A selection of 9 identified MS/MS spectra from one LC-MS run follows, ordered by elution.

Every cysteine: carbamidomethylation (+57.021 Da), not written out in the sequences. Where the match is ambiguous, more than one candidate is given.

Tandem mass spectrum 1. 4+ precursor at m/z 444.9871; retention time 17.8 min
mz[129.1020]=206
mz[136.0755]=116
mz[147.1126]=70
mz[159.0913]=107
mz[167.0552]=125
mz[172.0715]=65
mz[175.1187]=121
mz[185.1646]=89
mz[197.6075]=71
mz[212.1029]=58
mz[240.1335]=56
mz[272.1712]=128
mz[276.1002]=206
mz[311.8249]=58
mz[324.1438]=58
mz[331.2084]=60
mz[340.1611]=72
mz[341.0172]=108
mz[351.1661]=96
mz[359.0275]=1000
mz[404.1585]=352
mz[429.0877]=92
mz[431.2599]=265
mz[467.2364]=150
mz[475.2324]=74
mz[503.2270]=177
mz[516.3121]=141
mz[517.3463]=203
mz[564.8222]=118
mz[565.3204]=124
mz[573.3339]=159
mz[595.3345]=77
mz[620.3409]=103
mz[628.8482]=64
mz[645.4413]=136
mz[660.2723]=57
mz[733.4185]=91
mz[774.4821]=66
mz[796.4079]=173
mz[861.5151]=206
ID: M(ox)QQVENGLSEKTLRK (prob. 99%)
Chemical formula: C73H129N23O26S
Share of listed intensity explained: 47%
From protein: Plasma serine protease inhibitor (SERPINA5, P05154)
Taxon: Homo sapiens
Residues whose order the peaks leave open: M1-Q2, G7-L8, T12-R14
Peak identities: 147.1126 [y1+] | 517.3463 [y4+] | 645.4413 [y5+] | 774.4821 [y6+] | 861.5151 [y7+] | 431.2599 [y7++] | 516.3121 [y9++] | 573.3339 [y10++] | 276.1002 [b2+] | 404.1585 [b3+] | 503.2270 [b4+] | 129.1020 [y1-H2O+] | 564.8222 [y10-NH3++] | 628.8482 [y11-H2O++] | 212.1029 [b2-CH4SO+] | 340.1611 [b3-CH4SO+] | 475.2324 [a4+] | 565.3204 [y10-NH3++ isotope]

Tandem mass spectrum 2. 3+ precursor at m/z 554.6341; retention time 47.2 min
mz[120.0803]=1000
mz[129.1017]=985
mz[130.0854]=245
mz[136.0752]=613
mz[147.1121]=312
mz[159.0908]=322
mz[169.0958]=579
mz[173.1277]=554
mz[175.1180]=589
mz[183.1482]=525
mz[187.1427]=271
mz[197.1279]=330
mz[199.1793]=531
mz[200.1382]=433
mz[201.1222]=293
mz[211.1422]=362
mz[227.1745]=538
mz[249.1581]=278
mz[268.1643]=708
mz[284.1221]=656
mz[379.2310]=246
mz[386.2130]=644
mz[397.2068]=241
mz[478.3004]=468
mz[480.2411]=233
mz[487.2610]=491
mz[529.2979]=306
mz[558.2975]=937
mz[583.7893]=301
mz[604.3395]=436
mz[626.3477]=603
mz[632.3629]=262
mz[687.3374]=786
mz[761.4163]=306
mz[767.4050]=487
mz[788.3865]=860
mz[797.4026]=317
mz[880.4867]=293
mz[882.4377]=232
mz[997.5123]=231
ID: PLPAVPGELTEATPNR (prob. 99%)
Chemical formula: C73H120N20O24
Share of listed intensity explained: 43%
From protein: Alpha-N-acetylglucosaminidase (NAGLU, P54802)
Taxon: Homo sapiens
Residues whose order the peaks leave open: P1-L2, P3-A4, P6-E8, P14-N15
Peak identities: 175.1180 [y1+] | 386.2130 [y3+] | 487.2610 [y4+] | 558.2975 [y5+] | 687.3374 [y6+] | 788.3865 [y7+] | 211.1422 [b2+] | 379.2310 [b4+] | 478.3004 [b5+] | 761.4163 [b8+] | 583.7893 [y11-H2O++] | 183.1482 [a2+] | 268.1643 [int PAV] | 284.1221 [int PGE] | 397.2068 [int PGEL]

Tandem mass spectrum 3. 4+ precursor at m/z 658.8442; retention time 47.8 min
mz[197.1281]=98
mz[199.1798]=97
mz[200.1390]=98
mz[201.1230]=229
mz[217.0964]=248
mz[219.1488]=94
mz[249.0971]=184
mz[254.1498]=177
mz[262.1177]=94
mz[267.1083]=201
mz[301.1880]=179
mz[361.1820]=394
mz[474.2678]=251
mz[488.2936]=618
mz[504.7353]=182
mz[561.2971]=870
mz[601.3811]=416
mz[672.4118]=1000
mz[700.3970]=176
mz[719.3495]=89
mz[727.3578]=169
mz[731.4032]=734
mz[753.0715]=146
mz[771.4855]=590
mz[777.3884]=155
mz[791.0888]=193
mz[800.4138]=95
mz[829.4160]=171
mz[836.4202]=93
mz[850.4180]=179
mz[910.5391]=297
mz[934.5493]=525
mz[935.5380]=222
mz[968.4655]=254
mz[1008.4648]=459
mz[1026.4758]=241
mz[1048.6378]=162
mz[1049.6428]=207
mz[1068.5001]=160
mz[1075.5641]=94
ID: FNDGSDEKKKLYCIYVAIGQKR (prob. 90%)
Chemical formula: C117H186N32O35S
Share of listed intensity explained: 35%
From protein: ATP synthase F(1) complex subunit alpha, mitochondrial (ATP5F1A, P25705)
Taxon: Homo sapiens
Residues whose order the peaks leave open: F1-N2, D3-I14, G19-Q20, K21-R22
Peak identities: 488.2936 [y4+] | 601.3811 [y5+] | 301.1880 [y5++] | 672.4118 [y6+] | 771.4855 [y7+] | 934.5493 [y8+] | 791.0888 [y20+++] | 262.1177 [b2+] | 777.3884 [b20+++]

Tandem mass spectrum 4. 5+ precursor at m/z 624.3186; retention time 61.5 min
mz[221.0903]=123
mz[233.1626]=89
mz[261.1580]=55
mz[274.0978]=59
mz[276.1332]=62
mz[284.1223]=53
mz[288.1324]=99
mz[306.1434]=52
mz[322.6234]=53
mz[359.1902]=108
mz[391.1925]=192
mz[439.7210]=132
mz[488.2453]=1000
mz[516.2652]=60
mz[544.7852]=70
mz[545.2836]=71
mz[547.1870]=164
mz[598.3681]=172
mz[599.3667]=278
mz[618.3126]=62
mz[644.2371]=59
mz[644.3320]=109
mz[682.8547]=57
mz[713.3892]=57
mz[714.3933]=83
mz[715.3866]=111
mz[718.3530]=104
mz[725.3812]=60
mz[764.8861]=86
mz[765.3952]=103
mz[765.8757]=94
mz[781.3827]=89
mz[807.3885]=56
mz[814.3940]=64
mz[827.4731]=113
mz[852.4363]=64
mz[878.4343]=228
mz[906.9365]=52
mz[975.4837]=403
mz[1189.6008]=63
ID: GYLTGMAGKWHLGVGPEGAFLPPHQGFHR (prob. 90%)
Chemical formula: C145H209N41O35S
Share of listed intensity explained: 56%
From protein: Arylsulfatase A (ARSA, P15289)
Taxon: Homo sapiens
Residues whose order the peaks leave open: G1-Y2, L3-G15, P16-F20, G26-R29
Peak identities: 516.2652 [y4+] | 644.3320 [y5+] | 781.3827 [y6+] | 391.1925 [y6++] | 878.4343 [y7+] | 439.7210 [y7++] | 975.4837 [y8+] | 488.2453 [y8++] | 544.7852 [y9++] | 221.0903 [b2+] | 764.8861 [b15++] | 233.1626 [int FL-CO] | 261.1580 [int FL] | 276.1332 [int GAF] | 284.1223 [int GPE] | 545.2836 [y9++ isotope]

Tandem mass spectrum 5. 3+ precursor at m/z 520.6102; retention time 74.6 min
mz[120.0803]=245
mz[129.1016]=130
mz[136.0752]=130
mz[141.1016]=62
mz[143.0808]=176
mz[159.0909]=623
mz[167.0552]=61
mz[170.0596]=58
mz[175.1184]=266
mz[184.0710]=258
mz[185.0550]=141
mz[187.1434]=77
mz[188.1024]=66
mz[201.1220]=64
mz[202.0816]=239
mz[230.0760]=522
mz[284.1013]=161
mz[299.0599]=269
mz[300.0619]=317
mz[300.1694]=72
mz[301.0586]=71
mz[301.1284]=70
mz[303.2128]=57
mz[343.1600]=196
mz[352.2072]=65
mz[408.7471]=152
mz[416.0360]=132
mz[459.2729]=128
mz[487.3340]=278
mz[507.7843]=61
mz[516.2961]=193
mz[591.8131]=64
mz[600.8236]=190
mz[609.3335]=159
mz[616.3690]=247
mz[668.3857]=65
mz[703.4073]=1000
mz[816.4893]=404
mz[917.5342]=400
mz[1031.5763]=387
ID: NDLWNTLSEALKR (prob. 99%)
Chemical formula: C68H110N20O22
Share of listed intensity explained: 67%
From protein: Thyrotropin-releasing hormone-degrading ectoenzyme (TRHDE, Q9UKU6)
Taxon: Homo sapiens
Residues whose order the peaks leave open: N1-D2, S8-E9, A10-L11
Peak identities: 175.1184 [y1+] | 303.2128 [y2+] | 487.3340 [y4+] | 703.4073 [y6+] | 352.2072 [y6++] | 816.4893 [y7+] | 408.7471 [y7++] | 917.5342 [y8+] | 459.2729 [y8++] | 1031.5763 [y9+] | 516.2961 [y9++] | 609.3335 [y10++] | 230.0760 [b2+] | 343.1600 [b3+] | 507.7843 [y9-NH3++] | 600.8236 [y10-NH3++] | 202.0816 [a2+] | 201.1220 [int LS] | 300.1694 [int LW] | 301.1284 [int WN] | 159.0909 [imm. W]

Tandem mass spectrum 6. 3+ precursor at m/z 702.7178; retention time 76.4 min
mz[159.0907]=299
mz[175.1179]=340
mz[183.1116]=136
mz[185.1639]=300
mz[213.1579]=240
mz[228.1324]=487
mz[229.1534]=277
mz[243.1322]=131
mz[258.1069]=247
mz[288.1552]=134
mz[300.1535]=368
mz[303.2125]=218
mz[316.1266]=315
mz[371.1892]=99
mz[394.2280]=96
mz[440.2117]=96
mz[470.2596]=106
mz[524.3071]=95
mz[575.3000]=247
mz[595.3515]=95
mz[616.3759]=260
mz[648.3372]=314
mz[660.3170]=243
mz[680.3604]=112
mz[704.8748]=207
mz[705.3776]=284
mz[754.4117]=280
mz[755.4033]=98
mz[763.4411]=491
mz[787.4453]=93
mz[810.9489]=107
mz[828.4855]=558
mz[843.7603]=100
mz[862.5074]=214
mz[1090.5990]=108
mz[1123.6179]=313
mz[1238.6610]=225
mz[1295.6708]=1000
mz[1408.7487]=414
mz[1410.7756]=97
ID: LNAGEIVIGDGGFVFALEKR isolated at M+1 (prob. 90%)
Chemical formula: C96H153N25O28
Share of listed intensity explained: 65%
From protein: Betaine--homocysteine S-methyltransferase 1 (BHMT, Q93088)
Taxon: Homo sapiens
Residues whose order the peaks leave open: L1-N2, A3-E5, G9-D10, G11-F13, A16-E18
Peak identities: 175.1179 [y1+] | 303.2125 [y2+] | 616.3759 [y5+] | 763.4411 [y6+] | 862.5074 [y7+] | 1123.6179 [y10+] | 1295.6708 [y12+] | 648.3372 [y12++] | 1408.7487 [y13+] | 704.8748 [y13++] | 754.4117 [y14++] | 810.9489 [y15++] | 228.1324 [b2+] | 680.3604 [b7-NH3+] | 185.1639 [int IV-CO] | 213.1579 [int IV] | 243.1322 [int EI] | 258.1069 [int AGE] | 300.1535 [int GEI] | 371.1892 [int AGEI] | 705.3776 [y13++ isotope]

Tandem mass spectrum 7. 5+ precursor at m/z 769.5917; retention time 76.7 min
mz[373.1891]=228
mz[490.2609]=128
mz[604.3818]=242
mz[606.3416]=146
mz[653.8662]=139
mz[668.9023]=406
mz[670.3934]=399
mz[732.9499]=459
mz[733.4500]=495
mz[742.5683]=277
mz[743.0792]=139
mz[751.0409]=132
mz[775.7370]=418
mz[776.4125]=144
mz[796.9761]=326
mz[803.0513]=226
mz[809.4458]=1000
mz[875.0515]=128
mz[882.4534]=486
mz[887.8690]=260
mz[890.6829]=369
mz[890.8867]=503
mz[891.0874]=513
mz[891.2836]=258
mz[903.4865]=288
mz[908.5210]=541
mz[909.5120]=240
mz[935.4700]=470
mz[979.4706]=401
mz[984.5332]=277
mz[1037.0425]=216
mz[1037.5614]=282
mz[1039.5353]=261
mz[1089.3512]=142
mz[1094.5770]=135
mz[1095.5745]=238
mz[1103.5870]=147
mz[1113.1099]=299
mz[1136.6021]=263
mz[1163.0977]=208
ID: LVRPEVDVMCTAFHDNEETFLKKYLYEIARR isolated at M+1 (prob. 85%)
Chemical formula: C172H268N46O50S2
Share of listed intensity explained: 29%
From protein: Albumin (ALB, P02768)
Taxon: Homo sapiens
Residues whose order the peaks leave open: L1-D7, C10-F13, N16-L21, K23-R31
Peak identities: 606.3416 [y9++] | 670.3934 [y10++] | 1037.0425 [y16++] | 1094.5770 [y17++] | 1163.0977 [y18++] | 775.7370 [y18+++] | 935.4700 [y22+++] | 809.4458 [b7+] | 908.5210 [b8+]

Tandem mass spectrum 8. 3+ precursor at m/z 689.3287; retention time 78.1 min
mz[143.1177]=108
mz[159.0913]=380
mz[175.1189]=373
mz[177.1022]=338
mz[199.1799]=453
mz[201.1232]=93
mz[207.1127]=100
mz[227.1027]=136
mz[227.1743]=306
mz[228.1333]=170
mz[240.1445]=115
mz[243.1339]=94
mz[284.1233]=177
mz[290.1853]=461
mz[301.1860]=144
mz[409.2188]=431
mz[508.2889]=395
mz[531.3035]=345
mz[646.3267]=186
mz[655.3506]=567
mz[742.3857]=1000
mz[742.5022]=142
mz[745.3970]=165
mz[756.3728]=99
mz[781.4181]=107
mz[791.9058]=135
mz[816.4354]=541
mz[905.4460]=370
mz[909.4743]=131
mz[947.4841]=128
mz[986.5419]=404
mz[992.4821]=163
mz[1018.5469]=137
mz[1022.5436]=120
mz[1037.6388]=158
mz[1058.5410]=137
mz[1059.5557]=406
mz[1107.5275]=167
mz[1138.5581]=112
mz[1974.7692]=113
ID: LLNLDGTCADSYSFVFSR isolated at M+1 (prob. 90%)
Chemical formula: C91H137N23O30S
Share of listed intensity explained: 43%
From protein: Retinol-binding protein 4 (RBP4, P02753)
Taxon: Homo sapiens
Residues whose order the peaks leave open: N3-A9, F16-S17
Peak identities: 175.1189 [y1+] | 409.2188 [y3+] | 508.2889 [y4+] | 655.3506 [y5+] | 742.3857 [y6+] | 905.4460 [y7+] | 992.4821 [y8+] | 1107.5275 [y9+] | 227.1743 [b2+] | 199.1799 [a2+] | 228.1333 [int LN]

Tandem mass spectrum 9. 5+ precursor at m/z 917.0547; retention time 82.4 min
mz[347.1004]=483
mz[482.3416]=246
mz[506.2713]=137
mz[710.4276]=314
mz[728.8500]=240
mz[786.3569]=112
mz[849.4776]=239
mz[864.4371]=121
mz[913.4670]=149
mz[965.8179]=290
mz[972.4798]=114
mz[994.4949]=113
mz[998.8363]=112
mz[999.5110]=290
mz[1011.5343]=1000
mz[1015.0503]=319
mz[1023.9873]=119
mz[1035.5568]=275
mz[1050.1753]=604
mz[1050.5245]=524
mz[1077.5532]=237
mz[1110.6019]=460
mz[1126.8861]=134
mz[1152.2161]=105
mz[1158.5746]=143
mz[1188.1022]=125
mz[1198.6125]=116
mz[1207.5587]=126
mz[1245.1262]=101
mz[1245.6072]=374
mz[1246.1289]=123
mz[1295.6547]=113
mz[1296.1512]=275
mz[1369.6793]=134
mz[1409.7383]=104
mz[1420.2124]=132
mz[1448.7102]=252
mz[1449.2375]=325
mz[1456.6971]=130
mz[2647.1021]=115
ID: VRLLNNWDVCADMVGTFTDTEDPAKFKMKYWGVASFLQK (prob. 90%)
Chemical formula: C208H314N52O59S3
Share of listed intensity explained: 53%
From protein: Retinol-binding protein 4 (RBP4, P02753)
Taxon: Homo sapiens
Residues whose order the peaks leave open: V1-L4, W7-D8, C10-D12, G15-F17, D19-D22, P23-K29, G32-K39
Peak identities: 849.4776 [y8+] | 1035.5568 [y9+] | 1198.6125 [y10+] | 1015.0503 [y17++] | 1245.1262 [y21++] | 1295.6547 [y22++] | 965.8179 [y25+++] | 998.8363 [y26+++] | 482.3416 [b4+] | 710.4276 [b6+] | 1011.5343 [b8+] | 506.2713 [b8++] | 1110.6019 [b9+] | 1456.6971 [b12+] | 728.8500 [b12++] | 994.4949 [b8-NH3+] | 347.1004 [int CAD] | 1296.1512 [y22++ isotope]

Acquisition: The material is from Homo sapiens. Conditions of this sample: material: urine; method: MStern blot, Q Exactive, 75 min gradient, DDA. The sample was digested using trypsin. Fragmentation was carried out by HCD.